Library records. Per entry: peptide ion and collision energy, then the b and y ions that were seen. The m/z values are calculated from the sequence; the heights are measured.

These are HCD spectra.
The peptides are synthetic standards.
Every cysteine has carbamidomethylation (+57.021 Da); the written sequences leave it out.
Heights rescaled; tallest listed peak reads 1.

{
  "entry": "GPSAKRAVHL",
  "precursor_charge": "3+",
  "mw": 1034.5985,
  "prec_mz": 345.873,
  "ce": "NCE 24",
  "mz": [132.102, 155.081, 242.114, 269.161, 362.235, 397.753, 439.266, 441.269, 452.759, 489.796],
  "rel": [0.07, 0.09, 0.01, 0.04, 0.04, 0.11, 0.05, 1.00, 0.35, 0.07],
  "ion": ["y1", "b2", "b3", "y2", "y6++", "y7++", "y4", "y8++", "b9++", "y9++"]
}

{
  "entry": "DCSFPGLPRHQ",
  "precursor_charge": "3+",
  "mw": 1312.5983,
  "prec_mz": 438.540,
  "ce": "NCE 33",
  "mz": [147.076, 269.148, 276.065, 284.135, 325.690, 354.201, 363.097, 402.727, 440.236, 476.262, 537.289, 650.373, 707.395, 804.448],
  "rel": [0.12, 0.09, 0.10, 0.03, 0.03, 0.04, 0.03, 1.00, 0.02, 0.06, 0.53, 0.04, 0.15, 0.19],
  "ion": ["y1", "y4++", "b2", "y2", "y5++", "y6++", "b3", "y7++", "y3", "y8++", "y4", "y5", "y6", "y7"]
}

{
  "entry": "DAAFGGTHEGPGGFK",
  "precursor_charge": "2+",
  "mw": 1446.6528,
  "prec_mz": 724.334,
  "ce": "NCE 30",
  "mz": [147.113, 187.071, 258.108, 294.181, 351.203, 414.704, 462.198, 465.227, 493.738, 505.277, 522.249, 562.298, 577.747, 595.783, 631.302, 666.820, 691.341, 757.326, 828.400, 886.369, 929.448, 943.390, 986.469, 1043.490, 1097.465, 1154.486, 1190.559, 1261.596, 1301.555],
  "rel": [0.15, 0.62, 0.92, 0.07, 0.05, 0.07, 0.04, 0.05, 0.10, 0.12, 0.41, 0.41, 0.01, 1.00, 0.58, 0.21, 0.20, 0.08, 0.27, 0.12, 0.13, 0.05, 0.27, 0.99, 0.02, 0.07, 0.41, 0.07, 0.07],
  "ion": ["y1", "b2", "b3", "y2", "y3", "y8++", "b5", "y9++", "y10++", "y5", "y11++", "y6", "b13++", "y12++", "y13++", "y14++", "y7", "b8", "y8", "b9", "y9", "b10", "y10", "y11", "b12", "b13", "y12", "y13", "b14"]
}

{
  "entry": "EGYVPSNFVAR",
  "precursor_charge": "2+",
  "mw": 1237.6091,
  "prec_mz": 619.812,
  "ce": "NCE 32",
  "mz": [175.119, 187.071, 246.156, 345.224, 350.135, 395.714, 445.248, 492.293, 606.336, 693.368, 790.421, 889.489],
  "rel": [0.03, 0.09, 0.01, 0.01, 0.26, 0.14, 0.01, 0.02, 0.03, 0.06, 1.00, 0.07],
  "ion": ["y1", "b2", "y2", "y3", "b3", "y7++", "y8++", "y4", "y5", "y6", "y7", "y8"]
}

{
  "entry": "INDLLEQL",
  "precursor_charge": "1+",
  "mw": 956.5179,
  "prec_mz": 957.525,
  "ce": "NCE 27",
  "mz": [228.134, 260.160, 343.161, 389.203, 456.245, 502.287, 569.329, 615.371, 698.372, 826.430, 844.441],
  "rel": [0.06, 0.15, 1.00, 0.07, 0.91, 0.07, 0.25, 0.02, 0.20, 0.15, 0.02],
  "ion": ["b2", "y2", "b3", "y3", "b4", "y4", "b5", "y5", "b6", "b7", "y7"]
}

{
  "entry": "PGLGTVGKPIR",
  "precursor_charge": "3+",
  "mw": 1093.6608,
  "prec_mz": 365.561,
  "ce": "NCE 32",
  "mz": [155.081, 175.119, 193.132, 268.166, 285.690, 288.203, 325.187, 335.224, 385.256, 385.748, 414.259, 426.235, 470.801, 499.311, 513.351, 570.372, 669.441, 770.488, 827.510],
  "rel": [0.23, 0.37, 0.10, 0.08, 0.02, 0.09, 0.08, 0.07, 1.00, 0.04, 0.12, 0.08, 0.02, 0.05, 0.09, 0.64, 0.21, 0.05, 0.21],
  "ion": ["b2", "y1", "y3++", "b3", "y5++", "y2", "b4", "y6++", "y3", "y7++", "y8++", "b5", "y9++", "y10++", "y4", "y5", "y6", "y7", "y8"]
}

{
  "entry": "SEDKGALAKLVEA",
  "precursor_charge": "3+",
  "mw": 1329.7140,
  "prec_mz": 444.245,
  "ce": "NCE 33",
  "mz": [217.082, 219.098, 294.635, 318.166, 332.109, 372.237, 450.743, 460.204, 507.285, 517.225, 556.819, 557.827, 559.345, 588.262, 621.340, 630.382, 701.346, 743.466, 772.384, 871.525, 900.479, 1013.563],
  "rel": [0.79, 0.18, 0.03, 0.08, 0.21, 0.05, 0.08, 0.08, 0.58, 0.21, 0.26, 0.21, 0.24, 1.00, 0.05, 0.40, 0.42, 0.05, 0.77, 0.06, 0.19, 0.05],
  "ion": ["b2", "y2", "b6++", "y3", "b3", "y7++", "b9++", "b4", "b10++", "b5", "b11++", "y11++", "y5", "b6", "b12++", "y6", "b7", "y7", "b8", "y9", "b9", "b10"]
}

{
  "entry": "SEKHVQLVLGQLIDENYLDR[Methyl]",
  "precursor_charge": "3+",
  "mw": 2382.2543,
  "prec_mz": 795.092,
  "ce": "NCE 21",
  "mz": [189.135, 304.162, 461.261, 517.803, 526.256, 546.314, 580.309, 581.304, 582.798, 610.343, 646.828, 666.885, 675.338, 694.352, 723.427, 731.880, 780.941, 823.394, 845.462, 901.986, 902.484, 921.515, 938.421, 984.015, 1040.557, 1051.505, 1098.071, 1164.589, 1219.679, 1349.670],
  "rel": [0.03, 0.05, 0.07, 0.20, 0.04, 0.07, 0.04, 0.04, 0.10, 0.44, 0.08, 1.00, 0.11, 0.10, 0.87, 0.16, 0.28, 0.16, 0.15, 0.04, 0.15, 0.14, 0.62, 0.10, 0.10, 0.62, 0.04, 0.14, 0.03, 0.04],
  "ion": ["y1", "y2", "b8++", "b9++", "y8++", "b10++", "y4", "b5", "y9++", "b11++", "y10++", "b12++", "y11++", "y5", "b13++", "y12++", "b14++", "y6", "b15++", "y15++", "b16++", "b8", "y7", "b17++", "b18++", "y8", "b19++", "y9", "b11", "y11"]
}

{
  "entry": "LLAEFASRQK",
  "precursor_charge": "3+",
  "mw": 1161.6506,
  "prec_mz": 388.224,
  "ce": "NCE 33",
  "mz": [147.113, 227.175, 259.656, 275.171, 295.174, 368.709, 431.272, 433.230, 468.749, 518.305, 525.291, 589.342, 736.410, 865.453, 936.490],
  "rel": [0.15, 0.09, 0.02, 0.04, 0.07, 0.30, 0.06, 0.09, 0.16, 0.49, 0.04, 0.87, 1.00, 0.33, 0.17],
  "ion": ["y1", "b2", "y4++", "y2", "y5++", "y6++", "y3", "y7++", "y8++", "y4", "y9++", "y5", "y6", "y7", "y8"]
}

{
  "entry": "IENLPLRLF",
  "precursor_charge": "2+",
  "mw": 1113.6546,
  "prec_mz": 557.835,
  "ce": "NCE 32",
  "mz": [166.086, 243.134, 323.208, 357.177, 435.271, 470.261, 548.355, 645.408, 758.492, 836.499, 872.535, 1001.578],
  "rel": [0.06, 0.28, 0.04, 0.33, 0.03, 0.01, 0.03, 1.00, 0.12, 0.02, 0.53, 0.16],
  "ion": ["y1", "b2", "y5++", "b3", "y3", "b4", "y4", "y5", "y6", "b7", "y7", "y8"]
}

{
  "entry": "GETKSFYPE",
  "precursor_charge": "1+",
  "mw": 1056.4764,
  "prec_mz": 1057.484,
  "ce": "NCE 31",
  "mz": [187.071, 245.113, 288.119, 408.177, 416.214, 503.246, 650.314, 813.378],
  "rel": [0.08, 0.56, 0.24, 0.16, 0.23, 0.53, 0.50, 1.00],
  "ion": ["b2", "y2", "b3", "y3", "b4", "b5", "b6", "b7"]
}